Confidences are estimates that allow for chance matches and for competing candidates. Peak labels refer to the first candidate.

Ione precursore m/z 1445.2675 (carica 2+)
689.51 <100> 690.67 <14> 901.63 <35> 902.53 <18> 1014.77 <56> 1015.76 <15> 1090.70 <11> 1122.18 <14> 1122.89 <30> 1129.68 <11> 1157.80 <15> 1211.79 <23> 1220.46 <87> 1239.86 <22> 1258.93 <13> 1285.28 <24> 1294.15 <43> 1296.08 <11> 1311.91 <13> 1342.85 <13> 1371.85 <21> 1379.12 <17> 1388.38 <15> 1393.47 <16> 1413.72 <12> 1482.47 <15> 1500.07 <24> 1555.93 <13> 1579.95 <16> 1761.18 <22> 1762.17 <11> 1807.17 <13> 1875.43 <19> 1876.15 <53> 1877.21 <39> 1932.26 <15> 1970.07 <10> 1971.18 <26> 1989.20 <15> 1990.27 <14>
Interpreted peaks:
* 689.51 = y6
* 901.63 = y8
* 1014.77 = y9
* 1129.68 = y10
* 1258.93 = y11
* 1371.85 = y12
* 1500.07 = y13
* 1932.26 = y17
* 1157.80 = y21^2
* 1296.08 = y23^2
* 1015.76 = b10
* 1761.18 = b16
* 1876.15 = b17
* 1989.20 = b18
* 1379.12 = y25-H2O^2
* 1971.18 = b18-H2O
* 690.67 = y6+i
* 902.53 = y8+i
* 1762.17 = b16+i
* 1877.21 = b17+i
* 1990.27 = b18+i
Peptide candidates:
1) DIAIYAPLTGEFVKIEDIPDPVFAQK - 90%
PTMs: none
Elemental formula: C136H209N29O40
Explained intensity: 57%
Measured neutral mass: 2888.520 Da

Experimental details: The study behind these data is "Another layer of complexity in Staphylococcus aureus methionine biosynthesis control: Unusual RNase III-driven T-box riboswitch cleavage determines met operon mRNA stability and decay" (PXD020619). Source organism: Staphylococcus aureus subsp. aureus str. Newman. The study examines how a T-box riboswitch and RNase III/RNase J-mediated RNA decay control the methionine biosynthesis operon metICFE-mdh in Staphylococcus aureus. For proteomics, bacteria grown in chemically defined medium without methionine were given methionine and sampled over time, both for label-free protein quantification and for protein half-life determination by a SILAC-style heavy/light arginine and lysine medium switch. The sample: strain: Newman; material: cells; medium: chemically defined medium without methionine; treatment: methionine addition after methionine deprivation; dose: 10 mM methionine. Enzyme: trypsin. Fragment m/z values are accurate only to about 0.5.